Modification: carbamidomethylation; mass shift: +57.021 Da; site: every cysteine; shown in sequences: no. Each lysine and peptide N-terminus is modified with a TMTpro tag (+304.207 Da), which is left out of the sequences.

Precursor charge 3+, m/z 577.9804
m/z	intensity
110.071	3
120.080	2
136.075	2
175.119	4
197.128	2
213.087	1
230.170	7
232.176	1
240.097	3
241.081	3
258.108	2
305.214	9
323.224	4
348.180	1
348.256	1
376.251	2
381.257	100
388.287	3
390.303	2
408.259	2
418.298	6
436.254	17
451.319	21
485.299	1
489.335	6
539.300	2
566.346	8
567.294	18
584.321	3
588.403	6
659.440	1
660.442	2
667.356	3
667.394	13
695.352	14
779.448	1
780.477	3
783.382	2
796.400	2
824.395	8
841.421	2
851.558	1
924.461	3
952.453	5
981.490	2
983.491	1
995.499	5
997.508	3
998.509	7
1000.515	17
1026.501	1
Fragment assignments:
451.32  y_1 +K
566.35  y_2 +D
667.39  y_3 +T
780.48  y_4 +I
436.25  b_1 +M
567.29  b_2 +M
695.35  b_3 +Q
824.40  b_4 +E
952.45  b_5 +Q
408.26  a_1
539.30  a_2
667.36  a_3
796.40  a_4
924.46  a_5
305.21  intact tag
Shortlist:
#1 MMQEQITDK (prob. 99%)
Mods: only the fixed ones
Bonds covered: 8 of 8
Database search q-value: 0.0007

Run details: Species sampled: Mus musculus. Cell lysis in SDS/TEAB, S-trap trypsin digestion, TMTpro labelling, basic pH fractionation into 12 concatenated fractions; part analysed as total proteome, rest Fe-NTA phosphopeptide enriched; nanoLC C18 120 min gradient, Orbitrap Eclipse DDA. Protein digestion was performed with trypsin.